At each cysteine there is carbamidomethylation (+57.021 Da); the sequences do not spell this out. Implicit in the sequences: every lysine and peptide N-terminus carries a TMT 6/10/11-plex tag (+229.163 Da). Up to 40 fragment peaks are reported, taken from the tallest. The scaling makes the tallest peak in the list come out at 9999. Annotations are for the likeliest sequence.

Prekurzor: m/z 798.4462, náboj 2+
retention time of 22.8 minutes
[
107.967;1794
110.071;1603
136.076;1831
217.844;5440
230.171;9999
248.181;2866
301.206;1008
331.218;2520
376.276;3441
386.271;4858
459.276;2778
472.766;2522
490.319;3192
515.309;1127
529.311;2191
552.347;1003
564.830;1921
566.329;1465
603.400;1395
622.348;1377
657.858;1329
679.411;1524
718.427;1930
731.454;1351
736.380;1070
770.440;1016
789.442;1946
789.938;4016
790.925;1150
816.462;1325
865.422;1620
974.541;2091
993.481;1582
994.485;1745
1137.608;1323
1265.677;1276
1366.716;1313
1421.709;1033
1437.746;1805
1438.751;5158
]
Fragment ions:
mz,ion
376.276,y1 +K
490.319,y2 +N
603.400,y3 +I
731.454,y4 +Q
974.541,y6 +NE
1137.608,y7 +Y
1265.677,y8 +Q
331.218,b1 +T
459.276,b2 +Q
622.348,b3 +Y
736.380,b4 +N
865.422,b5 +E
993.481,b6 +Q
789.442,precursor-H2O++
789.938,precursor-NH3++
136.076,immonium Y
230.171,cleaved tag
994.485,b6 iso1
Best match: TQYNEQINK (high, 99%)
Molecular formula: C64[13C]8H116N16[15N]2O22
Monoisotopic mass: 1594.8721 Da
Mass error: +3.6 ppm
Backbone bonds with an ion: 8 of 8
Protein match: RING-type E3 ubiquitin transferase (Dzip3, D4A1V8)
Location: 930-938
Precursor neutral mass: 1594.878 Da
Order taken from the database: none

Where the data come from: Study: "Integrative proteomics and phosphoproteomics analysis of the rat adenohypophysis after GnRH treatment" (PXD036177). Species of origin: Rattus norvegicus. The sample: material: adenohypophysis; multiplexed conditions: negative control and GnRH (gonadorelin) treated. The digestion used trypsin. The instrument in this experiment was Q Exactive HF; ions were fragmented by HCD.